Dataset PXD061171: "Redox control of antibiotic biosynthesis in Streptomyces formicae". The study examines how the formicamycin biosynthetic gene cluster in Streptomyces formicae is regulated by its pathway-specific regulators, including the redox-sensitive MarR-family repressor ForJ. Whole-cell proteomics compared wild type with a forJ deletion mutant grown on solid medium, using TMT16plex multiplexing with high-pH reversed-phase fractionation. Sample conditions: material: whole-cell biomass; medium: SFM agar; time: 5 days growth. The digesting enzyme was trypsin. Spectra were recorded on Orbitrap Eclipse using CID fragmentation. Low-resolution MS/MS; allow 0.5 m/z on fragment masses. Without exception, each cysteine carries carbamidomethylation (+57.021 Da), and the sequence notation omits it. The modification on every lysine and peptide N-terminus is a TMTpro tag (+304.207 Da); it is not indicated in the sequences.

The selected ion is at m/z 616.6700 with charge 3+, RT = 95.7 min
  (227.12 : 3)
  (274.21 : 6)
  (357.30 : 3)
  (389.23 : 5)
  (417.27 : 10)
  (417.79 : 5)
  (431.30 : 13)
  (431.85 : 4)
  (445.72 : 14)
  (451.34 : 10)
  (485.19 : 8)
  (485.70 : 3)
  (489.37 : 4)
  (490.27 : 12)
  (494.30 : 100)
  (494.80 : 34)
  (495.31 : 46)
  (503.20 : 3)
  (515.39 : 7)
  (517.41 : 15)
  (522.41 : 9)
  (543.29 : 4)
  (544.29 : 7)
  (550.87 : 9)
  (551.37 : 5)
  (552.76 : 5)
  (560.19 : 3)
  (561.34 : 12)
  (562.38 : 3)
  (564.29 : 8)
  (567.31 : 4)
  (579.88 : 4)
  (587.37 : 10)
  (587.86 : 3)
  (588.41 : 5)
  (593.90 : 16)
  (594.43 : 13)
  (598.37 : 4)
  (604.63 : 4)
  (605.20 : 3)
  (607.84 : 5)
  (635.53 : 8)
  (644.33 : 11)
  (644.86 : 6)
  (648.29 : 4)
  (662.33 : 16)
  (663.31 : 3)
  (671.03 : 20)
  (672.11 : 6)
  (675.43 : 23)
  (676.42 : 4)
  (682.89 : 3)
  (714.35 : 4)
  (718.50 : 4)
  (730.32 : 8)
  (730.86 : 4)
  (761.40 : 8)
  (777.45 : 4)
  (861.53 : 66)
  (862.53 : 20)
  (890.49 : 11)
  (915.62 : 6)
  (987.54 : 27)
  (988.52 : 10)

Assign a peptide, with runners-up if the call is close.
LAWWPEVTATDVR (0.99)

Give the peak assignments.
mz,ion
274.21,y2
389.23,y3
490.27,y4
561.34,y5
662.33,y6
761.40,y7
890.49,y8
445.72,y8^2+
987.54,y9
494.30,y9^2+
587.37,y10^2+
489.37,b2
675.43,b3
861.53,b4
431.30,b4^2+
593.90,b7^2+
543.29,y5-18
635.53,b8-18^2+
671.03,b9-18^2+
644.33,b8^2+ or y6-18
562.38,y5 iso1
663.31,y6 iso1
676.42,b3 iso1
862.53,b4 iso1
988.52,y9 iso1

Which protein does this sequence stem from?
Uncharacterized protein (KY5_0160c, A0A291Q100), residues 368 to 380.